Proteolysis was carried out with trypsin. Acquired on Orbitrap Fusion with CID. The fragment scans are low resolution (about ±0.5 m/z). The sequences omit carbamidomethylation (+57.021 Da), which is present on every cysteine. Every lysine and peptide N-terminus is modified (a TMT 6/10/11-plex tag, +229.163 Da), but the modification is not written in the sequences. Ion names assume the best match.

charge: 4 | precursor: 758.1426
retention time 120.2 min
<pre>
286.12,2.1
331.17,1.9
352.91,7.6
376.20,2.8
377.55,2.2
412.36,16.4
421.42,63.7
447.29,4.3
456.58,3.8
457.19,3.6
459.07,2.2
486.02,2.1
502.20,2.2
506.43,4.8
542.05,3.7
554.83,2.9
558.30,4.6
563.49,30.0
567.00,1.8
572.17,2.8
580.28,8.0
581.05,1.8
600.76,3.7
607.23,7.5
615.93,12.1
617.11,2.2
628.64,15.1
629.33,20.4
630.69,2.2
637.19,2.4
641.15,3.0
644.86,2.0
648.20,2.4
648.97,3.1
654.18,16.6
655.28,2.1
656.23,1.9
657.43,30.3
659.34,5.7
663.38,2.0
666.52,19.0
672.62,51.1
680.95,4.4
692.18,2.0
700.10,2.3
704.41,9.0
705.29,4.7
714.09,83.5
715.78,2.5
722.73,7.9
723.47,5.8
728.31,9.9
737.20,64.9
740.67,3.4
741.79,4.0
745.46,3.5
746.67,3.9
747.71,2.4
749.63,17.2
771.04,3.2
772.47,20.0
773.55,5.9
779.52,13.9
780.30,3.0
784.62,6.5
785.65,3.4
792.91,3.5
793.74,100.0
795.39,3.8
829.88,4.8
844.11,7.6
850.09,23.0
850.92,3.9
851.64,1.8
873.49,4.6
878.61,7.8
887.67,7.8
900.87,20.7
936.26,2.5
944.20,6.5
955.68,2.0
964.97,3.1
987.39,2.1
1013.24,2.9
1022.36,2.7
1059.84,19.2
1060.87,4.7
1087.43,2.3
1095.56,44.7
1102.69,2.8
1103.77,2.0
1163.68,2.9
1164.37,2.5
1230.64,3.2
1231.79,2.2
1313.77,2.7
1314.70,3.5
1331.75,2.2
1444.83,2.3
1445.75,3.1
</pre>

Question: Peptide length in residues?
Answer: 25 residues in total.

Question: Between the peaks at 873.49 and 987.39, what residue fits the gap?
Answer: The match is asparagine (N): gap 113.90, residue mass 114.04.

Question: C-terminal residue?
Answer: That is lysine (K).

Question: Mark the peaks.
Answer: 376.20 -> y1 +K | 447.29 -> y2 +A | 607.23 -> y3 +C | 704.41 -> y4 +P | 421.42 -> y5^2 +H | 563.49 -> y8^2 +NVA | 628.64 -> y9^2 +M | 672.62 -> y10^2 +S | 737.20 -> y11^2 +E | 793.74 -> y12^2 +L | 850.09 -> y13^2 +I | 900.87 -> y14^2 +T | 558.30 -> b4 | 659.34 -> b5 +T | 772.47 -> b6 +I | 873.49 -> b7 +T | 987.39 -> b8 +N | 1102.69 -> b9 +D | 580.28 -> b10^2 +G | 1230.64 -> b11 +A | 615.93 -> b11^2 | 1331.75 -> b12 +T | 666.52 -> b12^2 | 1444.83 -> b13 +I | 779.52 -> b14^2 +L | 1059.84 -> b19^2 | 1163.68 -> b21^2 +AH | 657.43 -> b12-H2O^2 | 714.09 -> b13-H2O^2 | 705.29 -> y4 isotope | 773.55 -> b6 isotope | 1103.77 -> b9 isotope | 1231.79 -> b11 isotope

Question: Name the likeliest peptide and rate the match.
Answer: GGDVTITNDGATILESMNVAHPCAK
ID confidence: confident

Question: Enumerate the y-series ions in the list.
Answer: y1, y2, y3, y4, y5, y8, y9, y10, y11, y12, y13 and y14.

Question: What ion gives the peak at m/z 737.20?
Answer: The peak at m/z 737.20 is the ion y11^2, which here means the last 11 residues (ESMNVAHPCAK), charge 2+.

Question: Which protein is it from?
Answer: T-complex protein 1 subunit delta (PAPYR_8727, A0ABQ8UA52), residues 43 to 67.

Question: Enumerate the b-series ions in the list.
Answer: b4, b5, b6, b7, b8, b9, b10, b11, b12, b13, b14, b19 and b21.